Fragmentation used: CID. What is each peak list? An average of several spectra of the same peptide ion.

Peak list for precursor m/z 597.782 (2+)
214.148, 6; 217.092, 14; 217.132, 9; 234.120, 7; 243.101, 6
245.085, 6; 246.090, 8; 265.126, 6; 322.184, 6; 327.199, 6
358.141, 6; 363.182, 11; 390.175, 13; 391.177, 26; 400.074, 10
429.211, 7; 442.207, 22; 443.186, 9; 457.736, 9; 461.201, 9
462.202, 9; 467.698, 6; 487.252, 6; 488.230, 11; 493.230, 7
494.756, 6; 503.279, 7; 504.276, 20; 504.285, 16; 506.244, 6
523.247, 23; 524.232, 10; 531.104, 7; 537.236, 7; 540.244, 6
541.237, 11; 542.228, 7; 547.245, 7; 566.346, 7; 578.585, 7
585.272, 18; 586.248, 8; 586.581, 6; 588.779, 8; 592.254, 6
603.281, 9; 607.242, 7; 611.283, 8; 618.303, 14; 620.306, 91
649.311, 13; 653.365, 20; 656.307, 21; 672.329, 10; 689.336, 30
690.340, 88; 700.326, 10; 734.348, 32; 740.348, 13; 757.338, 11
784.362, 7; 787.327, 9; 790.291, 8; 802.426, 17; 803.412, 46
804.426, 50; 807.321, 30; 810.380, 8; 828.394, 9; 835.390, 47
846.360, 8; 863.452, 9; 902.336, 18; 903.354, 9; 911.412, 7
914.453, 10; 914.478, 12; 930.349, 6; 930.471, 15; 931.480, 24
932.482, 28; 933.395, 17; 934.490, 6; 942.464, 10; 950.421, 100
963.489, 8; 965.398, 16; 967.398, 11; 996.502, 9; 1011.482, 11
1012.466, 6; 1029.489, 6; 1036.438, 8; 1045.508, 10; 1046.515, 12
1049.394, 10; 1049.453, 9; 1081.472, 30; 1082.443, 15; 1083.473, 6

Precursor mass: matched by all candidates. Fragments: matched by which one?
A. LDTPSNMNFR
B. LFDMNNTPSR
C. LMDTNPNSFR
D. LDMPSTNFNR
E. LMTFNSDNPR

LMDTNPNSFR (C).

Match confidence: confident
Peaks accounted for: 950.42 [y8+]; 620.31 [y5+]; 835.39 [y7+]; 734.35 [y6+]; 1081.47 [y9+]; 523.25 [y4+]; 933.40 [y8-NH3+]; 541.24 [y9++]; 461.20 [b4+]; 603.28 [y5-NH3+]; 217.13 [a2+]; 443.19 [b4-H2O+]; 588.78 [precursor-H2O++]; 322.18 [y2+]